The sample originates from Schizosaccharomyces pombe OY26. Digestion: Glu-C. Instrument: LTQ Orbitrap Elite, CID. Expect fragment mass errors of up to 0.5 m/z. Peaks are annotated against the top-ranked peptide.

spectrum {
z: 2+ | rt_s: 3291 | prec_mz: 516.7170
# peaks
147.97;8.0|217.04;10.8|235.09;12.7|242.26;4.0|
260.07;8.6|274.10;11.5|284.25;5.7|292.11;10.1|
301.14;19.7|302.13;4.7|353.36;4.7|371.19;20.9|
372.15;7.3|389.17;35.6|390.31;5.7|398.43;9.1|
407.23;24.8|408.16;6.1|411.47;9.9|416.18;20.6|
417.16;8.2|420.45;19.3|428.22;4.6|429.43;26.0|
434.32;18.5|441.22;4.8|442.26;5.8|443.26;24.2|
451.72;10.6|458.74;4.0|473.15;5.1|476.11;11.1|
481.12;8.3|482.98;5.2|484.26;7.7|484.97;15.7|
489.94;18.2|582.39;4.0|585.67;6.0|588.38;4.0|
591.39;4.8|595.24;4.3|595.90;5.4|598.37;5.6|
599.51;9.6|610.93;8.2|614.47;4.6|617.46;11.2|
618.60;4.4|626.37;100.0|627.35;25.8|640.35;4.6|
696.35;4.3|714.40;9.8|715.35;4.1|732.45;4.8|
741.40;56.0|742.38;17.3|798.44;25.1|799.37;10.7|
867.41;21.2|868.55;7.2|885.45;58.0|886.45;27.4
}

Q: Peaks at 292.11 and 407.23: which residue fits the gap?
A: They sit 115.12 apart, and that matches aspartate (D) (residue mass 115.03).

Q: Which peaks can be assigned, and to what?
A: 235.09: y2, 292.11: y3, 301.14: b2, 371.19: b6++, 389.17: y4-H2O, 390.31: y4-H2O isotope, 407.23: y4, 408.16: y4 isotope, 416.18: b3, 417.16: b3 isotope, 443.26: b8++, 598.37: a5, 617.46: y6, 618.60: y6 isotope, 626.37: b5, 627.35: b5 isotope, 714.40: y7-H2O, 715.35: y7-H2O isotope, 732.45: y7, 741.40: b6, 742.38: b6 isotope, 798.44: b7, 799.37: b7 isotope, 867.41: b8-H2O, 868.55: b8-H2O isotope, 885.45: b8, 886.45: b8 isotope

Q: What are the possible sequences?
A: YHDPIDGSE 99%

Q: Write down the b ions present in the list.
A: b2, b3, b5, b6, b7 and b8.

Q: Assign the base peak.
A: The annotation at m/z 626.37 is b5, which stands for the first 5 residues (YHDPI), charge 1+.

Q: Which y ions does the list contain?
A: y2, y3, y4, y6 and y7.

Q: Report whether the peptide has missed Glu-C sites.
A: Missed cleavages: none.